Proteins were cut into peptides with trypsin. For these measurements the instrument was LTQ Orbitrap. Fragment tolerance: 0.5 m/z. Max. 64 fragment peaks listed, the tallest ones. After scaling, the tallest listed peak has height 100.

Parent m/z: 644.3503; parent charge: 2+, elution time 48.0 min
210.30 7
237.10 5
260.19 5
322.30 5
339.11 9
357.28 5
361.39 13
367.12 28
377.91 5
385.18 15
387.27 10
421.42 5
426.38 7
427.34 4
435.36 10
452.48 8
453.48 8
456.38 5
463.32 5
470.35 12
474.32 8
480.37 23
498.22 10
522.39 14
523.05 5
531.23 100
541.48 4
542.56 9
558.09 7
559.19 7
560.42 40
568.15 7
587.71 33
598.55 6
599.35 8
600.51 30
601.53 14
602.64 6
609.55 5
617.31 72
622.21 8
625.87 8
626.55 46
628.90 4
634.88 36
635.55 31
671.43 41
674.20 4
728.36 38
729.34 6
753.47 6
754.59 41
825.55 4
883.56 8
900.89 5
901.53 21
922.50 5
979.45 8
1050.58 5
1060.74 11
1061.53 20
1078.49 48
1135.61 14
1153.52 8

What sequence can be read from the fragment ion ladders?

With m/z 644.3503 and charge 2+, the precursor has a neutral mass of 1286.686 Da.

The y series goes from the C-terminus, and its starting value is water plus a proton (19.018):
y? 210.30: +191.28 = an unassigned stretch
y? 463.32: +253.02 = a gap, perhaps P + R
y? 560.42: +97.10 = P
y? 617.31: +56.89 = G
y? 754.59: +137.28 = H
y? 901.53: +146.94 = F
y? 1061.53: +160.00 = C(+57.02)
Subtracting the last y ion from MH+: 226.16 = a gap, perhaps E + P, or L/I + L/I

b ions, from the N-terminus, starting at a proton (1.007):
b? 387.27: +386.26 = an unassigned stretch
b? 671.43: +284.16 = a gap, perhaps F + H, or H + M(+15.99), or K/Q + R
b? 728.36: +56.93 = G
b? 825.55: +97.19 = P
b? 922.50: +96.95 = P
b? 979.45: +56.95 = G
b? 1078.49: +99.04 = V
b? 1135.61: +57.12 = G
Delta mass, final b ion to full peptide (MH+ minus water): 134.07 = an unassigned stretch

Together the steps give <gap 226.16>C(+57.02)FHGPPGVG<gap 134.07>, with each open stretch written as its mass.

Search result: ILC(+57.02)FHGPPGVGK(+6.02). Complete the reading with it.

Gap 226.16 -> IL (226.168)
Gap 134.07 -> K(+6.02) (134.115)
Peptide mass: 1286.690 Da (calculated).

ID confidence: 99%
Identified fragments: 210.30: y2; 377.91: y8^2+; 387.27: b3; 463.32: y5; 531.23: y10^2+; 560.42: y6; 587.71: y11^2+; 599.35: y7-H2O; 617.31: y7; 634.88: prec-H2O^2+; 671.43: b5; 728.36: b6; 729.34: b6 iso1; 754.59: y8; 825.55: b7; 883.56: y9-H2O; 901.53: y9; 922.50: b8; 979.45: b9; 1050.58: a10; 1061.53: y10; 1078.49: b10; 1135.61: b11